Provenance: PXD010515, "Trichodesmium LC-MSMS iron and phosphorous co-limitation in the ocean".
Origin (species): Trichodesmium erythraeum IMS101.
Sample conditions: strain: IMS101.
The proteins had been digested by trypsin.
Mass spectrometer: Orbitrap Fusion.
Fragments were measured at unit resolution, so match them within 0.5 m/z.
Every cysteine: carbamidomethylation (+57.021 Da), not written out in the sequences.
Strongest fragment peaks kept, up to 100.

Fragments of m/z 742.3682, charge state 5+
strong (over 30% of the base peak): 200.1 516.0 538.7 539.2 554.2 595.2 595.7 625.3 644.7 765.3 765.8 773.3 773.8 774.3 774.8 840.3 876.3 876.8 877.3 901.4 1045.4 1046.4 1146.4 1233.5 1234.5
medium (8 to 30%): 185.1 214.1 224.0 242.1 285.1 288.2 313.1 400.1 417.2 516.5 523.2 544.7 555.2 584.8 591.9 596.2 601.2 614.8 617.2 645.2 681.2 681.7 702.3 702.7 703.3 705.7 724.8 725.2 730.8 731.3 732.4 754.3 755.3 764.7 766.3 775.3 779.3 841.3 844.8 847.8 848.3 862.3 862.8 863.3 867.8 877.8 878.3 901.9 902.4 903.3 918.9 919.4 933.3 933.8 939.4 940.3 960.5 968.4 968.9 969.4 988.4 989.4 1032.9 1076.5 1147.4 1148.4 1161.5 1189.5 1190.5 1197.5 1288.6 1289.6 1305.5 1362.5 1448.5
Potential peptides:
- GRPTVEAEVHLVN(deam)GSM(ox)GLAQVPSGASTGSFEAHELR	very likely
Share of listed intensity explained: 46%
Bond coverage: 25 of 35
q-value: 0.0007
Species: Trichodesmium erythraeum
Neutral mass: 3706.805 Da
Ion assignments:
- 214.1: b(2)
- 288.2: y(2)
- 313.1: y(5)^2+
- 400.1: y(3)-17
- 417.2: y(3)
- 523.2: y(9)^2+
- 538.7: b(10)^2+
- 554.2: y(4)
- 555.2: y(4) isotope
- 595.2: b(11)^2+
- 617.2: y(11)^2+
- 625.3: y(5)
- 644.7: b(12)^2+
- 681.2: y(13)^2+
- 702.3: b(13)^2+
- 724.8: y(14)^2+
- 730.8: b(14)^2+
- 754.3: y(6)
- 773.3: y(15)^2+
- 840.3: b(8)
- 841.3: b(8) isotope
- 847.8: b(16)^2+
- 876.3: b(17)^2+
- 901.4: y(7)
- 933.3: b(18)^2+
- 939.4: b(9)
- 940.3: b(9) isotope
- 968.9: b(19)^2+
- 988.4: y(8)
- 989.4: y(8) isotope
- 1045.4: y(9)
- 1046.4: y(9) isotope
- 1076.5: b(10)
- 1146.4: y(10)
- 1147.4: y(10) isotope
- 1189.5: b(11)
- 1190.5: b(11) isotope
- 1233.5: y(11)
- 1288.6: b(12)
- 1448.5: y(14)